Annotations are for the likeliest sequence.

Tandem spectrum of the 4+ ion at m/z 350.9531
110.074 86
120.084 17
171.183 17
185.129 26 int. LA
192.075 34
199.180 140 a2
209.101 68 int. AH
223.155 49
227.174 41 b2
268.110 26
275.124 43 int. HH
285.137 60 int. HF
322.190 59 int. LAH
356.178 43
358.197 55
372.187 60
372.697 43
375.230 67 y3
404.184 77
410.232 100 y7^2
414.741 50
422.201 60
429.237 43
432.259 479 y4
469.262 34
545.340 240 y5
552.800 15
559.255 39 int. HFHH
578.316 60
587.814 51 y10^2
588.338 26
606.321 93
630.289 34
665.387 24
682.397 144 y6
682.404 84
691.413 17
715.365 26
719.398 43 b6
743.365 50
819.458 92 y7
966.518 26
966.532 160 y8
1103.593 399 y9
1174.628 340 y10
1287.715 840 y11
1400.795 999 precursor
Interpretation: ILAHFHHIGSIR - 0.99
Modified residues: none
Precursor mass error: -0.3 ppm
Bonds covered: 9 of 11
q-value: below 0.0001
Order not shown by the fragments: S10-R12

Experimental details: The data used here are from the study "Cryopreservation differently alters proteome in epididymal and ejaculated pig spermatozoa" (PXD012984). Sample: Sus scrofa domesticus. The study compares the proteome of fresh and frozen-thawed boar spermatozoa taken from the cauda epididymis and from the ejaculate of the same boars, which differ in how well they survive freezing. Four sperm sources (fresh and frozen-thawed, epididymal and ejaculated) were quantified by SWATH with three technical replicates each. Conditions of this sample: material: spermatozoa. Digestion enzyme: trypsin. Acquisition was done on TripleTOF 5600.